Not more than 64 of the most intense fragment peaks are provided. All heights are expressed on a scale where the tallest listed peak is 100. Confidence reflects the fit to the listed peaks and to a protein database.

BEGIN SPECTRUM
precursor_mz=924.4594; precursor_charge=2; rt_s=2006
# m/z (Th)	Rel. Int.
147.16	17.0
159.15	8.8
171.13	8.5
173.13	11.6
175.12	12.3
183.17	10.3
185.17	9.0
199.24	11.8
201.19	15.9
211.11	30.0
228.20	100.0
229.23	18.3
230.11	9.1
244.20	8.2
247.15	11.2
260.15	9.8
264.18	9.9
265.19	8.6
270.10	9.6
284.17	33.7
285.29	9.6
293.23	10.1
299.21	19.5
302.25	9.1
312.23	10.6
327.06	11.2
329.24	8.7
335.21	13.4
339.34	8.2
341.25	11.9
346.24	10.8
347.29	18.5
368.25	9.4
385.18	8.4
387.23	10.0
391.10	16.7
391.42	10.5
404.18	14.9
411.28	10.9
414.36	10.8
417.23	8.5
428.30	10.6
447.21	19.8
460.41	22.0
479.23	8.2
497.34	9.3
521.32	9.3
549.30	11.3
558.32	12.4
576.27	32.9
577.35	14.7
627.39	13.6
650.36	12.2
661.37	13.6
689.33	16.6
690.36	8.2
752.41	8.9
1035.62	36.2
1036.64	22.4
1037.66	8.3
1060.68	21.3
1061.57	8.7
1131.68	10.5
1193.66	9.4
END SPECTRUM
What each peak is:
| m/z | ion |
|---|---|
| 147.16 | y1 +K |
| 260.15 | y2 +I |
| 347.29 | y3 +S |
| 460.41 | y4 +I |
| 752.41 | y6 +YE |
| 1035.62 | y9 +PGE |
| 1193.66 | y11 +SA |
| 228.20 | b2 +VQ |
| 329.24 | y3-H2O |
| 211.11 | b2-NH3 |
| 627.39 | a5 |
| 1036.64 | y9 M+1 |
Proposed sequence: VQYYTSAPGEYEISIK [near certain, 99%]
Mods: none
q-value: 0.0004
Measured neutral mass: 1846.904 Da

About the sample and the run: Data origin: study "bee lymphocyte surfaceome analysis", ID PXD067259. The biological source of the sample is Apis mellifera. Experimental condition: material: hemocytes; extract: cell-surface tryptic shaving peptides. Cleaved with trypsin. Fragmentation: HCD; instrument: Orbitrap Exploris 240. Low-resolution MS/MS; allow 0.5 m/z on fragment masses.